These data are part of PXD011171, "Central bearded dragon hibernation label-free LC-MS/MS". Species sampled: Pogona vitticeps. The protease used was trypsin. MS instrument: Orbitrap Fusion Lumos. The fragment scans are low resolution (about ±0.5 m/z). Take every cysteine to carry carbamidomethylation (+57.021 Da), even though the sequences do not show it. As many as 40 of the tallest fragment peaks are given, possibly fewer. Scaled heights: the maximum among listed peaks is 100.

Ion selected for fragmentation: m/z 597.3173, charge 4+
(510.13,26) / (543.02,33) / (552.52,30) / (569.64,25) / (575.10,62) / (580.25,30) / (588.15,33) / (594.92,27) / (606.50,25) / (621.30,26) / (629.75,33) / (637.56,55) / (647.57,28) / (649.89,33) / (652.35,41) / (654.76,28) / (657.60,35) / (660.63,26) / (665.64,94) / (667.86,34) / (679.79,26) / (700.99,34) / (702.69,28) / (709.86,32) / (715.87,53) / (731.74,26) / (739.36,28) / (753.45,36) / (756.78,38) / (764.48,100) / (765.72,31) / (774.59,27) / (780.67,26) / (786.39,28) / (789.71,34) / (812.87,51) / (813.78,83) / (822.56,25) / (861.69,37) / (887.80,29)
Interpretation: ARNLPLPPPPPPRGGDLMGYDR
Assignment confidence: very likely, 90%
Lower-ranked matches: none found
Chemical formula: C106H168N32O29S
Calculated mass: 2385.2376 Da
Precursor error: +1.1 ppm
Matched intensity: 22%
From protein: Heterogeneous nuclear ribonucleoprotein K (HNRNPK, A0A6J0VAE7)
Location: 275-296
Observed mass: 2385.240 Da
Explained peaks:
510.13: y4 or y14³⁺
552.52: b5
702.69: b13²⁺
715.87: y13²⁺
764.48: y14²⁺
812.87: y15²⁺
861.69: y16²⁺